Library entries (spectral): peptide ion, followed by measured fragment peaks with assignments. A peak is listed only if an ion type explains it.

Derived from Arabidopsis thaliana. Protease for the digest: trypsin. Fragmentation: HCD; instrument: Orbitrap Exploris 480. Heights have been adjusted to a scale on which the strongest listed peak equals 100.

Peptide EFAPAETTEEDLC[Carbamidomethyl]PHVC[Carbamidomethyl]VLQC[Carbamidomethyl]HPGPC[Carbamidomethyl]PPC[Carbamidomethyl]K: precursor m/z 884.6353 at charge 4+
{912.412, 100.0}[y8]  {1022.472, 77.2}[y17^2 M+1]  {249.124, 66.2}[a2]  {277.120, 64.0}[b2]  {298.142, 57.2}[internal PAE]  {501.253, 54.1}[y4]  {1021.970, 52.6}[y17^2]  {964.757, 34.5}[y24^3 M+1]
{456.710, 29.2}[y8^2]  {855.369, 26.8}[y14^2]  {399.190, 23.2}[internal PAET]  {259.110, 20.6}[b2-H2O]  {930.734, 19.0}[y23^3]  {1101.997, 18.3}[y18^2]  {758.329, 17.1}[y6]  {815.359, 16.8}[y7]
{681.985, 15.9}[y17^3 M+1]  {964.419, 15.1}[y24^3]  {133.044, 15.1}[imm(C(cam))]  {904.918, 14.6}[y15^2]  {1280.572, 13.9}[y21^2]  {330.148, 12.1}[b3-H2O]  {348.155, 11.7}[b3]  {369.179, 11.4}[internal APAE]
{120.081, 10.8}[imm(F)]  {1345.105, 10.0}[y22^2]  {1158.528, 9.6}[y19^2]  {681.651, 9.6}[y17^3]  {959.101, 9.6}[b25^3]  {1395.610, 9.5}[y23^2]
Reliability: very strong